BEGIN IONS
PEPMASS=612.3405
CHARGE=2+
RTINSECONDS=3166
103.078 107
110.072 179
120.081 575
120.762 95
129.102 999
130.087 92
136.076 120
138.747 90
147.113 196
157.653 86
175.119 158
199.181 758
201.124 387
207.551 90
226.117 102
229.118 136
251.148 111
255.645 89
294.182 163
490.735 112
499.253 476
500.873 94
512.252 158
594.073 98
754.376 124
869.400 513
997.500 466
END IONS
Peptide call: LIKDLESMFK, probability 0.99
Mods: none | Calculated monoisotopic mass: 1222.6631 Da | Error: +2.7 ppm | Matched intensity: 78% | Bonds covered: 6 of 9 | Protein: EF-hand domain-containing protein D1 (EFHD1, Q9BUP0) | Residues the ladder does not order: L5-E6, S7-M8
Fragment ions: [(120.081, "imm. F"), (129.102, "y(1)-H2O"), (130.087, "y(1)-NH3"), (147.113, "y(1)"), (199.181, "a(2)"), (201.124, "int DL-CO"), (229.118, "int DL"), (294.182, "y(2)"), (490.735, "y(8)-NH3++"), (499.253, "y(8)++"), (512.252, "y(4)"), (754.376, "y(6)"), (869.400, "y(7)"), (997.500, "y(8)")]

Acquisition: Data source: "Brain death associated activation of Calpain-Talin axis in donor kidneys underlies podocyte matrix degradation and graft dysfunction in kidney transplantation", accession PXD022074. Sample: Homo sapiens. Digestion: trypsin. Instrument of acquisition: Q Exactive HF.